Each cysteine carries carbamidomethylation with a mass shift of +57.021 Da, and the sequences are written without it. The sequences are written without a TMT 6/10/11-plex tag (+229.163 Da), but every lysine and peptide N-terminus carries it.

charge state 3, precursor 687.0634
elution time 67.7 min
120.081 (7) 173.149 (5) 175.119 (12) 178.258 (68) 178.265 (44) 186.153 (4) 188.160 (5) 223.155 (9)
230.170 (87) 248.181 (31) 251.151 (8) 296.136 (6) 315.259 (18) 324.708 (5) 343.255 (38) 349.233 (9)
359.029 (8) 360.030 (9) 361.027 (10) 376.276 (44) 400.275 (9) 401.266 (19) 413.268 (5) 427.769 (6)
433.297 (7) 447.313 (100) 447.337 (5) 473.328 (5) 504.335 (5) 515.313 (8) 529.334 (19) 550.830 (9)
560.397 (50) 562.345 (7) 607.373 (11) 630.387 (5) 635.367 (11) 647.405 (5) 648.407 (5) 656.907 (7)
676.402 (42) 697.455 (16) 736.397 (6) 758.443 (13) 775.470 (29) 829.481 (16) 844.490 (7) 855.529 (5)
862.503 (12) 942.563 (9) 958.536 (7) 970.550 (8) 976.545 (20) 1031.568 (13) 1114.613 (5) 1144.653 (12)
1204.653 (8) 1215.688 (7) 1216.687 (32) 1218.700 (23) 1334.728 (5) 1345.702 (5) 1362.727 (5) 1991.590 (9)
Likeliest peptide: IWFVSNIDGTHIAK
Probability correct: 99%
Other contenders: none close
PTMs: only the fixed ones; Elemental formula: C91[13C]8H153N21[15N]2O24; Theoretical neutral mass: 2058.1668 Da; Precursor mass error: +0.8 ppm; Intensity explained: 55%; Backbone bonds with an ion: 12 of 13; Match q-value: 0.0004; Observed mass: 2058.168 Da; Order taken from the database: G9-T10
Peaks accounted for: {"y1": 376.276, "y2": 447.313, "y3": 560.397, "y4": 697.455, "y4(2+)": 349.233, "y6": 855.529, "y7": 970.550, "b1": 343.255, "b2": 529.334, "b3": 676.402, "b4": 775.470, "b5": 862.503, "b6": 976.545, "b8": 1204.653, "b10": 1362.727, "b5-18": 844.490, "b6-18": 958.536, "b10-17": 1345.702, "a1": 315.259, "a3": 648.407, "a10": 1334.728, "int. HI-28": 223.155, "int. HI": 251.151, "int. GTH": 296.136, "imm F": 120.081, "cleaved tag": 230.170}

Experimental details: organism=Cricetulus griseus. Experimental condition: tmt channels: CHO-K1-IgG cells, CHL-YN-IgG cells, lung tissue (triplicates); fraction: 23. The peptides come from proteins digested with trypsin. Mass spectrometer Orbitrap Fusion Lumos, fragmentation HCD.